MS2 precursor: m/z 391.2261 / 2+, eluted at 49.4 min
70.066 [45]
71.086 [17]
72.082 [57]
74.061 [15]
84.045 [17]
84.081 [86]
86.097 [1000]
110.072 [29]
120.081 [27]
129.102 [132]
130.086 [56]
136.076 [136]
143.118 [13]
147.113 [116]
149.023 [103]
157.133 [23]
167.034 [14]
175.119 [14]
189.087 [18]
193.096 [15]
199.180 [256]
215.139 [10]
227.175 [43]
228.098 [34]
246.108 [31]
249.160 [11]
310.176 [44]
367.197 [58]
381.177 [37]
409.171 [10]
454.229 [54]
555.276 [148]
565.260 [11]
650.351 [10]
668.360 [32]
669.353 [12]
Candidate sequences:
1. LLTSGYK	99%
PTMs: none; Calculated monoisotopic mass: 780.4382 Da; Mass error: -0.6 ppm; Neutral mass: 780.438 Da; Stretches of unproven order: none
Matched peaks:
147.113,y1 +K
310.176,y2 +Y
367.197,y3 +G
454.229,y4 +S
555.276,y5 +T
668.360,y6 +L
227.175,b2 +LL
129.102,y1-H2O
130.086,y1-NH3
650.351,y6-H2O
199.180,a2
189.087,int TS
215.139,int LT
228.098,int TSG-H2O
246.108,int TSG
409.171,int TSGY
74.061,imm. T
84.081,imm. K-NH3
86.097,imm. L/I
136.076,imm. Y

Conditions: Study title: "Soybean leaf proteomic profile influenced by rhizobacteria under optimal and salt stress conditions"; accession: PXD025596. The sample derives from Glycine max. Experimental condition: material: leaf; setting: growth chamber, vermiculite; time: 28 days after planting. Cleaved with trypsin. The data come from Q Exactive HF.